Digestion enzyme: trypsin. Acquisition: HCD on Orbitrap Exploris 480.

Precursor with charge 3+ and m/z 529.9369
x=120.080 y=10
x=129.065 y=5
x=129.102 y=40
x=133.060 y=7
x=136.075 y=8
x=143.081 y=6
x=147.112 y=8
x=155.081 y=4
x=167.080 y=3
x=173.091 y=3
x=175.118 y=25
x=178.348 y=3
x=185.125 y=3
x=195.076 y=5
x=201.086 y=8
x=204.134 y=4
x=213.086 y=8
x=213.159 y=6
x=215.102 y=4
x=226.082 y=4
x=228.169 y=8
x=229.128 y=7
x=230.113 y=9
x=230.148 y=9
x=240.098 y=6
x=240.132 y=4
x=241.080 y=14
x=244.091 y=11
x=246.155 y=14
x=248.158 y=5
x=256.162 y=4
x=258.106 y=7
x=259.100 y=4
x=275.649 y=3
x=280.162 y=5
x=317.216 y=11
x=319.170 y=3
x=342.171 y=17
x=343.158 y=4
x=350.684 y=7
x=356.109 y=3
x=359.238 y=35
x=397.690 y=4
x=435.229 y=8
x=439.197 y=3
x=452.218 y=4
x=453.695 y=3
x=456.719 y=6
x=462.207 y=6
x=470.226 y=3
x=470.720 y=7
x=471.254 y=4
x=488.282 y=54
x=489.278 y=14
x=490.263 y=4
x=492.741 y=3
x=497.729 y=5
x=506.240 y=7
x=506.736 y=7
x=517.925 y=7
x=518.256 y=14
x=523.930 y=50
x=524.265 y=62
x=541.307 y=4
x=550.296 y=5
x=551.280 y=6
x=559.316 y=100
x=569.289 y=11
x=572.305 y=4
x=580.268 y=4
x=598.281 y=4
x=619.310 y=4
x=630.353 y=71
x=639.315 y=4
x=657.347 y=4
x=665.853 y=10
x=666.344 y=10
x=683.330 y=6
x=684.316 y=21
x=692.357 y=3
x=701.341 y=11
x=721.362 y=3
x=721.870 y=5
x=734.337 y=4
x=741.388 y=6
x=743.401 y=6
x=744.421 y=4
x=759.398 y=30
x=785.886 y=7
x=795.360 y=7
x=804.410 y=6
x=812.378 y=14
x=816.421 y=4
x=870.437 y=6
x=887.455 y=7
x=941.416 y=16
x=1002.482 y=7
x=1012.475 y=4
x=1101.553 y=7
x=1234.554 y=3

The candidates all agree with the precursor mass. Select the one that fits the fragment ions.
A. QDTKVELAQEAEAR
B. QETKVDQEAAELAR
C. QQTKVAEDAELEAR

Answer: B (QETKVDQEAAELAR). How many b and y ions match? 6 for A, 15 for B and 4 for C.

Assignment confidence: confident
Peak assignments: 175.118 = y1, 246.155 = y2, 359.238 = y3, 488.282 = y4, 559.316 = y5, 280.162 = y5^2, 630.353 = y6, 759.398 = y7, 887.455 = y8, 1002.482 = y9, 1101.553 = y10, 551.280 = y10^2, 665.853 = y12^2, 258.106 = b2, 701.341 = b6, 229.128 = y2-NH3, 471.254 = y4-NH3, 541.307 = y5-H2O, 741.388 = y7-H2O, 870.437 = y8-NH3, 435.229 = y8-H2O^2, 492.741 = y9-H2O^2, 721.362 = y13-H2O^2, 240.098 = b2-H2O, 241.080 = b2-NH3, 470.226 = b4-NH3, 569.289 = b5-NH3, 683.330 = b6-H2O, 684.316 = b6-NH3, 342.171 = b6-H2O^2, 812.378 = b7-NH3, 941.416 = b8-NH3, 470.720 = b8-H2O^2, 506.240 = b9-H2O^2, 506.736 = b9-NH3^2, 230.113 = a2, 523.930 = prec-H2O^3, 524.265 = prec-NH3^3, 143.081 = int AA, 173.091 = int EA-CO, 201.086 = int EA, 215.102 = int VD, 228.169 = int KV, 230.148 = int TK, 244.091 = int DQ, 343.158 = int VDQ, 721.870 = y13-H2O^2 M+1